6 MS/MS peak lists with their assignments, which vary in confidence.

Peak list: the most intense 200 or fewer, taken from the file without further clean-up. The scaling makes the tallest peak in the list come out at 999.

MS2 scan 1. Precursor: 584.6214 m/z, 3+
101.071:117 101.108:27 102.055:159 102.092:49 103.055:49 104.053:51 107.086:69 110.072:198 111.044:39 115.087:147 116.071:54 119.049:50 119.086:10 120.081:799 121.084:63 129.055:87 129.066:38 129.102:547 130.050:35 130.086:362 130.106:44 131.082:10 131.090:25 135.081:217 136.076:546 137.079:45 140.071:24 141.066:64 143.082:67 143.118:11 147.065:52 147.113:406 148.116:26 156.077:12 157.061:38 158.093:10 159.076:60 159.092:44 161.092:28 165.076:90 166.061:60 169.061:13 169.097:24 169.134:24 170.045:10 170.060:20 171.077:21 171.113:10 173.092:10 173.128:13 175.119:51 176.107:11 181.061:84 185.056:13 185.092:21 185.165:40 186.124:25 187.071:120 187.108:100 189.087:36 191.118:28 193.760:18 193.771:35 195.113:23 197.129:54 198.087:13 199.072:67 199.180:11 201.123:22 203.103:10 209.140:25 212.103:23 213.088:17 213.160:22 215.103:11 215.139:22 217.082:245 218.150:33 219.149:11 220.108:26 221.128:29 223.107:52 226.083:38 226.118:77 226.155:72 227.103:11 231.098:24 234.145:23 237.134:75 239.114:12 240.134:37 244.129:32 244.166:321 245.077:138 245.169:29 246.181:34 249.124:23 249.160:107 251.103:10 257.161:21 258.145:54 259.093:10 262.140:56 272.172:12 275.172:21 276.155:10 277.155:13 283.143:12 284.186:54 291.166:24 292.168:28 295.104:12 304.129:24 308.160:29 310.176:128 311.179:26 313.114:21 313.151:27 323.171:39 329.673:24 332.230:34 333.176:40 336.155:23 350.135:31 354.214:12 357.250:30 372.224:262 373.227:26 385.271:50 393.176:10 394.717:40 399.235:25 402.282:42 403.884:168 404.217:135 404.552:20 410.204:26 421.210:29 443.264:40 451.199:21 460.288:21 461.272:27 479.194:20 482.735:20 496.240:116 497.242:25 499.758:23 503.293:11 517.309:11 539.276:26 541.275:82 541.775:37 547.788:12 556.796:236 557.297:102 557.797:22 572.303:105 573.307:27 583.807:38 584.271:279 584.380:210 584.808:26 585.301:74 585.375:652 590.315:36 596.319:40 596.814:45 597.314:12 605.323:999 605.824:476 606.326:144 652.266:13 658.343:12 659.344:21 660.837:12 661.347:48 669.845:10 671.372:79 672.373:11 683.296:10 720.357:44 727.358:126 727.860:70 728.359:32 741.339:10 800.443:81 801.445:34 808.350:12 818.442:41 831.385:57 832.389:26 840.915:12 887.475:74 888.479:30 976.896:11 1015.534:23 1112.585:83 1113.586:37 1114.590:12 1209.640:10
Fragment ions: 101.071 (imm(Q)), 101.108 (imm(K)), 102.055 (imm(E)), 129.102 (y1-H2O+), 130.086 (y1-NH3+), 130.106 (y1-H2O+ 13C), 131.090 (y1-NH3+ 13C), 143.082 (a1+), 147.113 (y1+), 148.116 (y1+ 13C), 159.092 (imm(W)), 171.077 (b1+), 246.181 (y2+), 313.151 (PQS internal), 323.171 (PPQ internal), 402.282 (y3+), 410.204 (PPQS internal), 499.758 (y8-NH3++), 517.309 (y4+), 547.788 (y9-H2O++), 556.796 (y9++), 557.297 (y9++ 13C), 557.797 (y9++ 13C2), 596.319 (y10-H2O++), 596.814 (y10-NH3++), 597.314 (y10-NH3++ 13C), 605.323 (y10++), 605.824 (y10++ 13C), 606.326 (y10++ 13C2), 660.837 (y11-H2O++), 669.845 (y11++), 727.358 (y12++), 727.860 (y12++ 13C), 728.359 (y12++ 13C2), 800.443 (y6+), 801.445 (y6+ 13C), 887.475 (y7+), 888.479 (y7+ 13C), 1015.534 (y8+), 1112.585 (y9+), 1113.586 (y9+ 13C), 1114.590 (y9+ 13C2), 1209.640 (y10+)
Top candidate: [+42.0106]-QQDEPPQSPWDRVK (prob. 0.90)
Mods: acetylation on the N-terminus
Precursor mass error: +8.5 ppm
Intensity explained: 34%
Bonds covered: 12 of 13
Organism: Homo sapiens
Order not shown by the fragments: P9-W10

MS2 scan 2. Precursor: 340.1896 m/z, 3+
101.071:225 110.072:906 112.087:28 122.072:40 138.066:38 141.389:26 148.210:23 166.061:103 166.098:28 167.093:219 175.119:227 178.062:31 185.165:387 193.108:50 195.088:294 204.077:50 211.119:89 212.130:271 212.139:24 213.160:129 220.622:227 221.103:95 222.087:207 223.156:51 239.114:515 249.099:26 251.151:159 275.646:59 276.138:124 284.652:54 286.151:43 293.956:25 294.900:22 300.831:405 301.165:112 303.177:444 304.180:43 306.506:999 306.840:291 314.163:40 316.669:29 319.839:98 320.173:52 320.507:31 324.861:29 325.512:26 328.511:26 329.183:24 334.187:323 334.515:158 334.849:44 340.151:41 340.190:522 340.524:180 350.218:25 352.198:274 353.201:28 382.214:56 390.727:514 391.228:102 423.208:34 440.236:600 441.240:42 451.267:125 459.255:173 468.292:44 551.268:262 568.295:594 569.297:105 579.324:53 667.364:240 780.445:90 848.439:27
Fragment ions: 101.071 (imm(Q)), 110.072 (imm(H)), 112.087 (imm(R-NH3)), 175.119 (y1+), 185.165 (LV-CO internal), 211.119 (a2+), 213.160 (LV internal), 220.622 (y3++), 221.103 (b2-H2O+), 223.156 (HL-CO internal), 239.114 (b2+), 251.151 (HL internal), 276.138 (y4-NH3++), 284.652 (y4++), 286.151 (y2-NH3+), 303.177 (y2+), 304.180 (y2+ 13C), 306.506 (y7+++), 306.840 (y7+++ 13C), 334.187 (y5++), 334.515 (prec-NH3+++), 334.849 (prec-NH3+++ 13C), 340.190 (prec+++), 340.524 (prec+++ 13C), 350.218 (HLV internal), 352.198 (b3+), 353.201 (b3+ 13C), 382.214 (y6-NH3++), 390.727 (y6++), 391.228 (y6++ 13C), 423.208 (y3-NH3+), 440.236 (y3+), 441.240 (y3+ 13C), 451.267 (b4+), 459.255 (y7++), 551.268 (y4-NH3+), 568.295 (y4+), 569.297 (y4+ 13C), 579.324 (b5+), 667.364 (y5+), 780.445 (y6+)
Top candidate: THLVQHQR (prob. 0.99)
Mods: none
Precursor mass error: +0.2 ppm
Intensity explained: 79%
Bonds covered: 7 of 7
Order not shown by the fragments: none

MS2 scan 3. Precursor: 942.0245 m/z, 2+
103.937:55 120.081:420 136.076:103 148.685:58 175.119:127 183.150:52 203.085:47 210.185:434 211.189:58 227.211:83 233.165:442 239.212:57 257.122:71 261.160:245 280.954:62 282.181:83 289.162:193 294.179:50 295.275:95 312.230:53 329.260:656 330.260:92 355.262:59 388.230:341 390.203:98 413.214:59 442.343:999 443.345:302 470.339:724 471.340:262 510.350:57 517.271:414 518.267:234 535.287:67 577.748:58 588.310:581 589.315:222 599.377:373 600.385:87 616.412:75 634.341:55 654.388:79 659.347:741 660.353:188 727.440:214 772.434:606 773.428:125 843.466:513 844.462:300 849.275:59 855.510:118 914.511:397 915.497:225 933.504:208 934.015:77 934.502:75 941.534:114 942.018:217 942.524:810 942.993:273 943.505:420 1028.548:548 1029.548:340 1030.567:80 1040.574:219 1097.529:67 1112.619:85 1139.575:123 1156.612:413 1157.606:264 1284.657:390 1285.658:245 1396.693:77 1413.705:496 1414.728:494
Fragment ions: 388.230 (y3+), 517.271 (y4+), 588.310 (y5+), 589.315 (y5+ 13C), 659.347 (y6+), 660.353 (y6+ 13C), 772.434 (y7+), 843.466 (y8+), 844.462 (y8+ 13C), 914.511 (y9+)
Top candidate: LR[+0.9840]SLQEQLAALAAELQQ (prob. 0.50) / LRSLQEQLAALAAELQQ with an M+1 precursor (prob. 0.35)

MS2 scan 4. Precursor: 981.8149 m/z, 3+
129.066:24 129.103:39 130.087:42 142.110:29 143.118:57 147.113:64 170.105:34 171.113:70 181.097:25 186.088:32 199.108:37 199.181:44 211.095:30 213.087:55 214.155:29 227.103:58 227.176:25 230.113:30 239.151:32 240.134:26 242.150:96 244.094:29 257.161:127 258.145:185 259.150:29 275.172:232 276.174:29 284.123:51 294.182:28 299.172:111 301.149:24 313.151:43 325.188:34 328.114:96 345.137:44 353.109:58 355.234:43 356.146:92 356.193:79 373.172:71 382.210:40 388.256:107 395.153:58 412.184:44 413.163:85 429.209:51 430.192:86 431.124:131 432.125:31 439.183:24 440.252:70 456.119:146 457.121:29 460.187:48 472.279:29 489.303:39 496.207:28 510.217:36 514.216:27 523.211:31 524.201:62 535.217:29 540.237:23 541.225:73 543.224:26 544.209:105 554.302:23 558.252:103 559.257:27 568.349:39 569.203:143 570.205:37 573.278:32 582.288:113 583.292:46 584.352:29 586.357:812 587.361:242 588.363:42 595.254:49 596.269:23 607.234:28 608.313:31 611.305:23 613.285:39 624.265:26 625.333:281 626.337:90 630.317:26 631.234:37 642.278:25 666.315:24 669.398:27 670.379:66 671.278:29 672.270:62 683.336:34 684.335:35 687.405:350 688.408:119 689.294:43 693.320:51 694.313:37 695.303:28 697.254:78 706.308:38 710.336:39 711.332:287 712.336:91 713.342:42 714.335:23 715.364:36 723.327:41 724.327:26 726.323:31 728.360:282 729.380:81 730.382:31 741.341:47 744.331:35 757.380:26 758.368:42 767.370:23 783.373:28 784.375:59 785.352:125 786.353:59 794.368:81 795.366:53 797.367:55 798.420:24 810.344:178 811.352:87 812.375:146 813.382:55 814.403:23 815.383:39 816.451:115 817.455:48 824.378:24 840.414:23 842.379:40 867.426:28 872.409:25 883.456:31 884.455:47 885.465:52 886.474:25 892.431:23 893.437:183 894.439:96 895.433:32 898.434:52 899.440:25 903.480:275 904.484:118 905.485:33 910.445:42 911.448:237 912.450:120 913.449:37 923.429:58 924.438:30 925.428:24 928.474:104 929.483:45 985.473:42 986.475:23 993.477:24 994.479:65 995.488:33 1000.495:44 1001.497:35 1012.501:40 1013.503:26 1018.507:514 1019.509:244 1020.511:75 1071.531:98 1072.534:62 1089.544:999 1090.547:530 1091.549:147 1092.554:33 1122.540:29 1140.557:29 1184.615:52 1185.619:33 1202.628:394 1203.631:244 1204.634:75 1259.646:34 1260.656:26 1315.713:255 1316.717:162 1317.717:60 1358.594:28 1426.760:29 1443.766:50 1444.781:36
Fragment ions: 129.103 (y1-H2O+), 130.087 (y1-NH3+), 147.113 (y1+), 171.113 (TP-CO internal), 181.097 (TP-H2O internal), 186.088 (QG internal), 199.108 (TP internal), 199.181 (LI-CO internal), 214.155 (LQ-CO internal), 227.103 (PE internal), 227.176 (LI internal), 230.113 (TQ internal), 242.150 (LQ internal), 244.094 (QD internal), 257.161 (y2-H2O+), 258.145 (y2-NH3+), 259.150 (y2-NH3+ 13C), 275.172 (y2+), 276.174 (y2+ 13C), 284.123 (GPE internal), 355.234 (LQL internal), 356.146 (PEE internal), 388.256 (y3+), 412.184 (QGPE internal), 440.252 (PTIQ internal), 472.279 (y4-NH3+), 489.303 (y4+), 568.349 (y5-H2O+), 586.357 (y5+), 587.361 (y5+ 13C), 588.363 (y5+ 13C2), 669.398 (y6-H2O+), 670.379 (y6-NH3+), 687.405 (y6+), 688.408 (y6+ 13C), 816.451 (y7+), 817.455 (y7+ 13C), 885.465 (y8-H2O+), 886.474 (y8-H2O+ 13C), 903.480 (y8+), 904.484 (y8+ 13C), 905.485 (y8+ 13C2), 1000.495 (y9-H2O+), 1001.497 (y9-H2O+ 13C), 1018.507 (y9+), 1019.509 (y9+ 13C), 1020.511 (y9+ 13C2), 1071.531 (y10-H2O+), 1072.534 (y10-H2O+ 13C), 1089.544 (y10+), 1090.547 (y10+ 13C), 1091.549 (y10+ 13C2), 1092.554 (y10+ 13C3), 1184.615 (y11-H2O+), 1185.619 (y11-H2O+ 13C), 1202.628 (y11+), 1203.631 (y11+ 13C), 1204.634 (y11+ 13C2), 1315.713 (y12+), 1316.717 (y12+ 13C), 1317.717 (y12+ 13C2), 1443.766 (y13+), 1444.781 (y13+ 13C)
Top candidate: [+43.0058]-VQGPEETVTQDC[+57.0215]LQLIADSETPTIQK (prob. 0.99)
Mods: carbamylation on the N-terminus and carbamidomethylation on C12
Precursor mass error: +1.7 ppm
Intensity explained: 52%
Bonds covered: 13 of 25
Organism: Homo sapiens
Order not shown by the fragments: V1-L13

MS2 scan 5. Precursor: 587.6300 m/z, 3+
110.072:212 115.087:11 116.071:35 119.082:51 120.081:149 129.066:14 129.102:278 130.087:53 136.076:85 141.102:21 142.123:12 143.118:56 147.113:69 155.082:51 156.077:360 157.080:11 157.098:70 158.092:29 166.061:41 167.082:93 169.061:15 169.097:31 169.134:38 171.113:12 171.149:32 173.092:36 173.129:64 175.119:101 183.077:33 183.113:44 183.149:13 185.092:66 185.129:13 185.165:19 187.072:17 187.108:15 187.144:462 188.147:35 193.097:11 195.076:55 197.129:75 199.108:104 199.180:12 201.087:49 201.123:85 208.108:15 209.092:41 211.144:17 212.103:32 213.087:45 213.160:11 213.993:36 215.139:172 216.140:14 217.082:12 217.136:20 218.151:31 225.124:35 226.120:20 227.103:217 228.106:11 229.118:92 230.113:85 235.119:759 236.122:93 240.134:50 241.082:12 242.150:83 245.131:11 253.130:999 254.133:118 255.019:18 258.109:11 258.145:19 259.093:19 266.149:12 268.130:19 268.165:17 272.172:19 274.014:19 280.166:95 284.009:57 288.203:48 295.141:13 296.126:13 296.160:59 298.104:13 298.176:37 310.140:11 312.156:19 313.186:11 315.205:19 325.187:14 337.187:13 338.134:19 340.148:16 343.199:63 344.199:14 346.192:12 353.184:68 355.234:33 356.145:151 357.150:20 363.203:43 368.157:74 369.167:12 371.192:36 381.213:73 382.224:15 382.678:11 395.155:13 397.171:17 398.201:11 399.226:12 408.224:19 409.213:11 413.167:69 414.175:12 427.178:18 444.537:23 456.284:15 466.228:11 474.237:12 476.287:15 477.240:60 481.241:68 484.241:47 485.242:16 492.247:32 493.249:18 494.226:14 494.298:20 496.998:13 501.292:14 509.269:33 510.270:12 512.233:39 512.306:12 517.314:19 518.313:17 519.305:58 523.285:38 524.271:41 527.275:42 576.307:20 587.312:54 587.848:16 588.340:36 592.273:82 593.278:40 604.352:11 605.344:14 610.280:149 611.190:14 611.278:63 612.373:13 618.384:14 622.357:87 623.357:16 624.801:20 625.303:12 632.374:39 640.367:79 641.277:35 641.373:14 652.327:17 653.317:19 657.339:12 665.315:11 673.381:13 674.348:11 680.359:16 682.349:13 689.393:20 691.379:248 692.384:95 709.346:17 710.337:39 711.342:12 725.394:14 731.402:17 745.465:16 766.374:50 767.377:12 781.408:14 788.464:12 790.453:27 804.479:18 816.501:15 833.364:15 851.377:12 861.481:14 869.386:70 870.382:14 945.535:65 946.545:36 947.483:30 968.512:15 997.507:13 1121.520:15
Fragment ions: 110.072 (imm(H)), 156.077 (y1+), 157.080 (y1+ 13C), 187.144 (a2+), 188.147 (a2+ 13C), 197.129 (b2-H2O+), 215.139 (b2+), 216.140 (b2+ 13C), 235.119 (y2-H2O+), 236.122 (y2-H2O+ 13C), 253.130 (y2+), 254.133 (y2+ 13C), 280.166 (PSL-H2O internal), 298.176 (PSL internal), 315.205 (a3+), 325.187 (b3-H2O+), 338.134 (PEE-H2O internal), 343.199 (b3+), 344.199 (b3+ 13C), 356.145 (PEE internal), 357.150 (PEE internal 13C), 368.157 (y3+), 399.226 (GVEL internal), 413.167 (PEEG internal), 481.241 (y4+), 509.269 (b5-H2O+), 510.270 (b5-H2O+ 13C), 512.233 (PEEGV internal), 524.271 (PSLPE internal), 592.273 (y5-H2O+), 593.278 (y5-H2O+ 13C), 610.280 (y5+), 611.278 (y5+ 13C), 612.373 (a6+), 622.357 (b6-H2O+), 623.357 (b6-H2O+ 13C), 640.367 (b6+), 641.277 (PEEGVE internal), 641.373 (b6+ 13C), 653.317 (PSLPEE internal), 709.346 (y6+), 766.374 (y7+), 767.377 (y7+ 13C), 1121.520 (y10+)
Top candidate: TLQPSLPEEGVELDPH (prob. 0.99)
Mods: none
Precursor mass error: +3.0 ppm
Intensity explained: 47%
Bonds covered: 10 of 15
Organism: Homo sapiens
Order not shown by the fragments: T1-L2, P4-L6, P7-E9

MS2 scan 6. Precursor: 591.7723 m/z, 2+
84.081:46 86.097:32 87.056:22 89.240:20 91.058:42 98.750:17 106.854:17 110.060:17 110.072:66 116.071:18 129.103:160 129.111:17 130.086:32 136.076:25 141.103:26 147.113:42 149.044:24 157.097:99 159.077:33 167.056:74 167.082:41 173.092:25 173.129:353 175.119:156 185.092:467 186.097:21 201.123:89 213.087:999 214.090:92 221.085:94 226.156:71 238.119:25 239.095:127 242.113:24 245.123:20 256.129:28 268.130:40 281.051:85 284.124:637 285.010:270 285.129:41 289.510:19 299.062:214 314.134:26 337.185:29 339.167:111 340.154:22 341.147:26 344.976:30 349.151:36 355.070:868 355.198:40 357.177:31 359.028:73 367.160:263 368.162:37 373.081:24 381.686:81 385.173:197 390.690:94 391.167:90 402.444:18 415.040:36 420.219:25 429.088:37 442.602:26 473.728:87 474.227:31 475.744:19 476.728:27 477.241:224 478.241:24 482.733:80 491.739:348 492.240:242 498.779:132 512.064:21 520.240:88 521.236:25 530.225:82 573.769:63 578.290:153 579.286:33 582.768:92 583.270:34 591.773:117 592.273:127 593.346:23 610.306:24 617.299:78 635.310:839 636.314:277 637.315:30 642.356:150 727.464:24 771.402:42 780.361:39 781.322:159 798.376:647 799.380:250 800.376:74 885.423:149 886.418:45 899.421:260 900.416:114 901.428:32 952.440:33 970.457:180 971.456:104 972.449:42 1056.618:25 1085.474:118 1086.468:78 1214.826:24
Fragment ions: 136.076 (imm(Y)), 159.077 (GT internal), 173.092 (AT internal), 175.119 (y1+), 185.092 (a2+), 186.097 (a2+ 13C), 213.087 (b2+), 214.090 (b2+ 13C), 245.123 (y2-NH3+), 256.129 (a3+), 284.124 (b3+), 285.129 (b3+ 13C), 357.177 (a4+), 367.160 (b4-H2O+), 368.162 (b4-H2O+ 13C), 385.173 (b4+), 420.219 (y4+), 476.728 (y10-H2O++), 477.241 (y5+), 478.241 (y5+ 13C), 530.225 (b5-H2O+), 578.290 (y6+), 582.768 (prec-H2O++), 583.270 (prec-H2O++ 13C), 591.773 (prec++), 592.273 (prec++ 13C), 617.299 (y7-H2O+), 635.310 (y7+), 636.314 (y7+ 13C), 637.315 (y7+ 13C2), 780.361 (y8-H2O+), 798.376 (y8+), 799.380 (y8+ 13C), 899.421 (y9+), 900.416 (y9+ 13C), 952.440 (y10-H2O+), 970.457 (y10+), 971.456 (y10+ 13C)
Top candidate: PDATYGTGSASR (prob. 0.99)
Mods: none
Precursor mass error: -1.0 ppm
Intensity explained: 53%
Bonds covered: 8 of 11
Organism: Homo sapiens
Order not shown by the fragments: P1-D2, S9-S11

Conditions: The material is from Homo sapiens. Fragmented by HCD.